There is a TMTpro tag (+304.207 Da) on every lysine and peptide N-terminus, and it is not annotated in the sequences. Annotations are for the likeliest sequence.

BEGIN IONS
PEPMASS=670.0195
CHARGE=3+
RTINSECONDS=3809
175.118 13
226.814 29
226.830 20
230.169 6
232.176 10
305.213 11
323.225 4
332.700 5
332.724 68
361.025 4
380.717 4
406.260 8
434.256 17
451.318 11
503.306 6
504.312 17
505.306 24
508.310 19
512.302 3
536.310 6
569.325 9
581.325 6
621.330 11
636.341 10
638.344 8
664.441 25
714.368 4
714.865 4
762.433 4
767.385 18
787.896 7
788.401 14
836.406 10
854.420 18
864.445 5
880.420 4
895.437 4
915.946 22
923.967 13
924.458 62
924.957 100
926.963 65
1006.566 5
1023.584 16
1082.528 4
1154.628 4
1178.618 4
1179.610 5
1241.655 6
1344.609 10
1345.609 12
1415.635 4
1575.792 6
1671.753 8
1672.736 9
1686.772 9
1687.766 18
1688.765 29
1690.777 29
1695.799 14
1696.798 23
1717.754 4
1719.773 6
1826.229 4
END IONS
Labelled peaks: {"175.118": "y1", "664.441": "y3", "332.724": "y3++", "1023.584": "y6", "512.302": "y6++", "1154.628": "y7", "1241.655": "y8", "621.330": "y8++", "714.368": "y10++", "787.896": "y11++", "434.256": "b1", "581.325": "b2", "638.344": "b3", "767.385": "b4", "854.420": "b5", "1082.528": "b7", "1344.609": "b9", "762.433": "y4-NH3", "1006.566": "y6-NH3", "836.406": "b5-H2O", "406.260": "a1", "305.213": "intact tag", "714.865": "y10++ M+1", "1345.609": "b9 M+1"}
Candidate: EFGESMPFDGKR (confident, 99%)
Formula: C77[13C]14H140N18[15N]4O26S | Calculated monoisotopic mass: 2007.0381 Da | Bonds covered: 9 of 11 | Residues the ladder does not order: F8-D9, G10-K11

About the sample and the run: Cleavage enzyme: trypsin. The spectra were recorded on Orbitrap Fusion Lumos.